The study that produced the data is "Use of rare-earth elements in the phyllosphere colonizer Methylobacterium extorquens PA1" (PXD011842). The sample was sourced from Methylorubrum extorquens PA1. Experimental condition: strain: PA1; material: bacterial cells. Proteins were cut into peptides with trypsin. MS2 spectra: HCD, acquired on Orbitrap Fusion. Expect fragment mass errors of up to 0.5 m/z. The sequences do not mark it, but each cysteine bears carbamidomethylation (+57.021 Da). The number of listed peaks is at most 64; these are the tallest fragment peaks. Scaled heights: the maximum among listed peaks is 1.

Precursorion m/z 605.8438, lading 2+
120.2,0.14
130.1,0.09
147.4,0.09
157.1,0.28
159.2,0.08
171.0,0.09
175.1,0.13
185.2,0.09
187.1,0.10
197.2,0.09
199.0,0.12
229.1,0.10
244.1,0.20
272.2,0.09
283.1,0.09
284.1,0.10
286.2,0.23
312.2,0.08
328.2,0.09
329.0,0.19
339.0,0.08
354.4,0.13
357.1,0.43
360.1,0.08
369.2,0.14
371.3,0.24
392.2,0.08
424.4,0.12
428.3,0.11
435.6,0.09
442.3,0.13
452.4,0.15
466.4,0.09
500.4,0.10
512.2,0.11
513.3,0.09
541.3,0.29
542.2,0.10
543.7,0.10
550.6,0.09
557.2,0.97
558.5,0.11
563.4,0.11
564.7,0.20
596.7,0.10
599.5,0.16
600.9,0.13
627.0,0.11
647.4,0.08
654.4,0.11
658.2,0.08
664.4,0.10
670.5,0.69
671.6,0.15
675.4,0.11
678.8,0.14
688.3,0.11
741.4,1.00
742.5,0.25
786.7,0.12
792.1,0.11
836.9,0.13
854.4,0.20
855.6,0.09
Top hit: LGDALAIGEPVR
Reliability: secure
Modified residues: none; Chemical formula: C53H91N15O17; Calculated monoisotopic mass: 1209.6717 Da; Precursor mass error: +1.1 ppm; Cleavages seen: 9 of 11; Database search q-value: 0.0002; Observed mass: 1209.673 Da
Fragment matches:
157.1 y1-H2O
171.0 b2
175.1 y1
286.2 b3
357.1 b4
371.3 y3
442.3 a5
500.4 y4
541.3 b6
542.2 b6 M+1
557.2 y5
654.4 b7
670.5 y6
671.6 y6 M+1
741.4 y7
742.5 y7 M+1
854.4 y8
855.6 y8 M+1